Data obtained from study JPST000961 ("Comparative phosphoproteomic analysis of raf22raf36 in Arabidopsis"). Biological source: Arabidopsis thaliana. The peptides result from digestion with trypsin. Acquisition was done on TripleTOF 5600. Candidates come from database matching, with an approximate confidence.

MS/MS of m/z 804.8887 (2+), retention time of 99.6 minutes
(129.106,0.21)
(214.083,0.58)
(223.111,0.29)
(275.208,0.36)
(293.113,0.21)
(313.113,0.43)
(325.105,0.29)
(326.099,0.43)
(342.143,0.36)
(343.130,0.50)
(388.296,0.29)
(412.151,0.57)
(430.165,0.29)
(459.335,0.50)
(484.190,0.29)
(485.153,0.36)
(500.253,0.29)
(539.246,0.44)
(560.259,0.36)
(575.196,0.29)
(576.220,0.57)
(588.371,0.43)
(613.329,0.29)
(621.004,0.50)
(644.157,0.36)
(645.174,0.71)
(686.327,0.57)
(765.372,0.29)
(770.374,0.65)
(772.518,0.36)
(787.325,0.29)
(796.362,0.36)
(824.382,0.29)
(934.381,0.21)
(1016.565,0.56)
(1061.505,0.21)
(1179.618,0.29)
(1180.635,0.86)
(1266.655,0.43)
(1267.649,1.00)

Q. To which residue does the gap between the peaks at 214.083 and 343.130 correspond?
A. The gap comes to 129.047. The residue that fits is glutamate (E), residue mass 129.043.

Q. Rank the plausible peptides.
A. [Acetyl]-GNESYEDAIEALKK (prob. 0.99)

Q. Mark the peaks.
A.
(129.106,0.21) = ?
(214.083,0.58) = b2
(223.111,0.29) = ?
(275.208,0.36) = y2
(293.113,0.21) = ?
(313.113,0.43) = ?
(325.105,0.29) = ?
(326.099,0.43) = b3-NH3
(342.143,0.36) = ?
(343.130,0.50) = b3
(388.296,0.29) = y3
(412.151,0.57) = b4-H2O
(430.165,0.29) = b4
(459.335,0.50) = y4
(484.190,0.29) = ?
(485.153,0.36) = ?
(500.253,0.29) = ?
(539.246,0.44) = ?
(560.259,0.36) = ?
(575.196,0.29) = ?
(576.220,0.57) = ?
(588.371,0.43) = y5
(613.329,0.29) = ?
(621.004,0.50) = ?
(644.157,0.36) = ?
(645.174,0.71) = ?
(686.327,0.57) = ?
(765.372,0.29) = ?
(770.374,0.65) = ?
(772.518,0.36) = ?
(787.325,0.29) = ?
(796.362,0.36) = ?
(824.382,0.29) = ?
(934.381,0.21) = ?
(1016.565,0.56) = y9
(1061.505,0.21) = ?
(1179.618,0.29) = y10
(1180.635,0.86) = ?
(1266.655,0.43) = y11
(1267.649,1.00) = ?

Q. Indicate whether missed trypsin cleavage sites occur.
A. The enzyme failed to cut after K13, giving a count of 1.

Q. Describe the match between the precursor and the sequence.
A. The m/z calculates to 804.8912, so the error is -3.1 ppm.

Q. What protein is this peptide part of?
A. Beta carbonic anhydrase 2, chloroplastic (BCA2, P42737), residues 74 to 87; the same sequence is also encoded elsewhere (other genes: 4).

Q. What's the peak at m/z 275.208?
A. The peak at m/z 275.208 belongs to y2, i.e. the last 2 residues (KK), charge 1+.